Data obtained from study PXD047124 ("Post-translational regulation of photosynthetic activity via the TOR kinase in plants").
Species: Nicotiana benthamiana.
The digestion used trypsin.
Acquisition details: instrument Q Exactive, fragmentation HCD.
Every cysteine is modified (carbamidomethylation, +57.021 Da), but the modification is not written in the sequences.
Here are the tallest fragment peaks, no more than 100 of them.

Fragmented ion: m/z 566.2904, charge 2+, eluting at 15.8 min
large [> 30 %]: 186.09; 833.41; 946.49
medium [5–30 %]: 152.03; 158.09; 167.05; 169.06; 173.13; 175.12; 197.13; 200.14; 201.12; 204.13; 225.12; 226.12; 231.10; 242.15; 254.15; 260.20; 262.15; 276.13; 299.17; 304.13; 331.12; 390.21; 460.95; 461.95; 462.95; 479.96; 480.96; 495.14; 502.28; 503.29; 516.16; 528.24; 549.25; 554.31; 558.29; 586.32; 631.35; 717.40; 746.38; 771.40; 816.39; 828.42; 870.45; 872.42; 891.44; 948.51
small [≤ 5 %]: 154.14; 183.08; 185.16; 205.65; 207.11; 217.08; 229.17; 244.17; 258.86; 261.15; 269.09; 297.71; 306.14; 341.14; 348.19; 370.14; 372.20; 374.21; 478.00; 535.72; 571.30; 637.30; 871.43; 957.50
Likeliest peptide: GQISDQLQSR
Certainty: almost certain
Modified residues: none
Theoretical neutral mass: 1130.5680 Da
Intensity explained: 54%
Observed mass: 1130.566 Da
Order not fixed by the main ion series: G1-Q2
Marked peaks: y7 = 833.41, b2 = 186.09, y8 = 946.49, y6 = 746.38, y5 = 631.35, b2-NH3 = 169.06, y1 = 175.12, y4 = 503.29, IS internal = 201.12, y3 = 390.21, y2 = 262.15, IS-CO internal = 173.13, QI internal = 242.15, b3 = 299.17, a2 = 158.09, SDQ internal = 331.12, y7-NH3 = 816.39, y3-H2O = 372.20